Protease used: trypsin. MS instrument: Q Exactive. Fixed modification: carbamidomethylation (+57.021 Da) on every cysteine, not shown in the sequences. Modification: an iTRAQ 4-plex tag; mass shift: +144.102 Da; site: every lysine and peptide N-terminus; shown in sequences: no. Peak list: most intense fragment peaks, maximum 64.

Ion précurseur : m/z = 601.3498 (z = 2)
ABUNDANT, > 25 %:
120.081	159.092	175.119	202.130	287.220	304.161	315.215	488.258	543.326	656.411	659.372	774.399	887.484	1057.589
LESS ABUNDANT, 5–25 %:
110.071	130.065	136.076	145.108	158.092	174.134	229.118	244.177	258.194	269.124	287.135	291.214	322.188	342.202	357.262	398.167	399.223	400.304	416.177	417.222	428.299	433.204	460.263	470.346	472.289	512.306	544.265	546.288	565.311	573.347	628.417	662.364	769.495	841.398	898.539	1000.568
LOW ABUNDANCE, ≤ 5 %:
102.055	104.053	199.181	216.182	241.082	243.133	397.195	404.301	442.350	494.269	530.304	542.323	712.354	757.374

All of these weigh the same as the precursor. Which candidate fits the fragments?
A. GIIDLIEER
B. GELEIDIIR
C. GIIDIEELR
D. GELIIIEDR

Selected: A, GIIDLIEER. Matched b and y ion counts: 15 for A, 3 for B, 11 for C and 3 for D.

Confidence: near certain, 99%
Identified fragments:
- 102.055: immonium E
- 145.108: tag ion
- 158.092: y1-NH3+
- 174.134: a1+
- 175.119: y1+
- 202.130: b1+
- 229.118: int. ID
- 243.133: int. IE
- 287.135: y2-NH3+
- 287.220: a2+
- 304.161: y2+
- 315.215: b2+
- 342.202: int. IID
- 400.304: a3+
- 416.177: y3-NH3+
- 428.299: b3+
- 433.204: y3+
- 543.326: b4+
- 546.288: y4+
- 628.417: a5+
- 656.411: b5+
- 659.372: y5+
- 757.374: y6-NH3+
- 769.495: b6+
- 774.399: y6+
- 887.484: y7+
- 898.539: b7+
- 1000.568: y8+